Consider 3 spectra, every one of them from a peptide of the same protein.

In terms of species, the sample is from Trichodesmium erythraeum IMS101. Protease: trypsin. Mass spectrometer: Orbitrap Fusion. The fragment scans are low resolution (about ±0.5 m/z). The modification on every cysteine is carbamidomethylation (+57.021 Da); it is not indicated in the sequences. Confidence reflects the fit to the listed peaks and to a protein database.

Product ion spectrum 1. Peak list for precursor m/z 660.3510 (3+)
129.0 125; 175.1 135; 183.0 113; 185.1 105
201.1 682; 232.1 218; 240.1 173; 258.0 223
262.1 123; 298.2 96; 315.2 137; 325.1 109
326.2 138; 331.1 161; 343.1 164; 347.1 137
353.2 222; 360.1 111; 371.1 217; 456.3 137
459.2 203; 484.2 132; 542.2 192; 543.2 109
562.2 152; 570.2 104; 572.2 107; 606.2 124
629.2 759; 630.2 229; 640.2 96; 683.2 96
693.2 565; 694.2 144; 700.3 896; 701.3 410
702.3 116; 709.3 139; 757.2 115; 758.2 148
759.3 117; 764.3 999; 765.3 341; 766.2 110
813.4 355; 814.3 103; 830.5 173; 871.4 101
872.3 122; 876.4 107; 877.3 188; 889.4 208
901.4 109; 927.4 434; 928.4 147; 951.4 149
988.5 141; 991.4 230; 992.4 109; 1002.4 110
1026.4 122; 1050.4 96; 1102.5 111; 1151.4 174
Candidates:
  IGSLLGSFNVNIASM(+15.99)QVGR, probability 0.99
Matched peaks: y7 (764.3); y6 (693.2); y7 M+1 (765.3); y9 (991.4); b3 (258.0); b4-H2O (353.2); y2 (232.1); b4 (371.1); b9 (889.4); y4 (459.2); y8 (877.3); a4 (343.1); y3 (331.1); y6 M+1 (694.2); b10 (988.5); a5 (456.3); y6 2+ (347.1); y1 (175.1); b5 (484.2); y5 (606.2); b11 (1102.5); y9 M+1 (992.4); b9-H2O (871.4)

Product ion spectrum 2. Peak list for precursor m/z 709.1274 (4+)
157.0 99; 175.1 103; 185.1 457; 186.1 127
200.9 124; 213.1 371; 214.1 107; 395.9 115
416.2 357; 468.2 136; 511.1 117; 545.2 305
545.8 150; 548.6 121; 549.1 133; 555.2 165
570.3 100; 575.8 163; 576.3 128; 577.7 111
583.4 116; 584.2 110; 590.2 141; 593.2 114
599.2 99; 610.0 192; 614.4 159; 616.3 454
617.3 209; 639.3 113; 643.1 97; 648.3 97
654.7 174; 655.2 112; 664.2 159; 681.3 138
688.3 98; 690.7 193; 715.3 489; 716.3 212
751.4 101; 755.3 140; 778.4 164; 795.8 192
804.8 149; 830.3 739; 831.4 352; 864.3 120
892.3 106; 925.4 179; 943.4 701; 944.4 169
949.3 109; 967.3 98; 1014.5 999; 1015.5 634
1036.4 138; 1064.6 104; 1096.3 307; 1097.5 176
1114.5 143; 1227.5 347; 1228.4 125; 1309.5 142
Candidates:
  IVMTPHLGASTAEAQVNVAIDVAEQIR, probability 0.99
Matched peaks: y9 (1014.5); y7 (830.3); y8 (943.4); y9 M+1 (1015.5); y6 (715.3); a2 (185.1); y5 (616.3); b2 (213.1); y3 (416.2); y7 M+1 (831.4); y11 (1227.5); y4 (545.2); y6 M+1 (716.3); y5 M+1 (617.3); b14 2+ (690.7); y8-H2O (925.4); b13 2+ (654.7); y8 M+1 (944.4); b11 2+ (555.2); y11 2+ (614.4); b12 2+ (590.2); b14-H2O 2+ (681.3); y11 M+1 (1228.4); y1 (175.1); y5-NH3 (599.2); y1-H2O (157.0)

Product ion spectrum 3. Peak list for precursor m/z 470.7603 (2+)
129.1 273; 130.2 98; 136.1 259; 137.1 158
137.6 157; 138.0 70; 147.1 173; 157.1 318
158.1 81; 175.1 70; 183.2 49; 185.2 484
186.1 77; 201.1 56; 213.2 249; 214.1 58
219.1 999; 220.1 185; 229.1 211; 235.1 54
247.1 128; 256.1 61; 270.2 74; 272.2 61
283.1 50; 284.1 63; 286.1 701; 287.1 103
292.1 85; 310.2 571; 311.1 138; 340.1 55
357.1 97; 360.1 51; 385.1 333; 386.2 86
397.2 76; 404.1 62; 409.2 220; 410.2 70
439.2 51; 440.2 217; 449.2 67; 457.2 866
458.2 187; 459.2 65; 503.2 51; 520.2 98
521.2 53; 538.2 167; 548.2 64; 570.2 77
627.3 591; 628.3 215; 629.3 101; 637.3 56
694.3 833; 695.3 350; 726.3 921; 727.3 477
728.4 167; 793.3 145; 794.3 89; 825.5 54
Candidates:
  FVGVEVYK, probability 0.99
Matched peaks: a2 (219.1); y6 (694.3); b3-H2O (286.1); y2 (310.2); y6 M+1 (695.3); b4-H2O (385.1); y1-H2O (129.1); imm. Y (136.1); y3 (409.2); b2-H2O (229.1); y1 (147.1); y4 (538.2); y7 (793.3); b2 (247.1); y4-H2O (520.2); b4-H2O M+1 (386.2); y2-H2O (292.1); y7 2+ (397.2); y3 M+1 (410.2); y5 (637.3)

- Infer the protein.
  D-3-phosphoglycerate dehydrogenase (Tery_4196, Q10X24).

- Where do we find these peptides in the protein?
  FVGVEVYK (132-139), IVMTPHLGASTAEAQVNVAIDVAEQIR (274-300), IGSLLGSFNVNIASMQVGR (470-488).

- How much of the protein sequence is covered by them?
  The coverage comes to 54 of 527 residues, or 10%.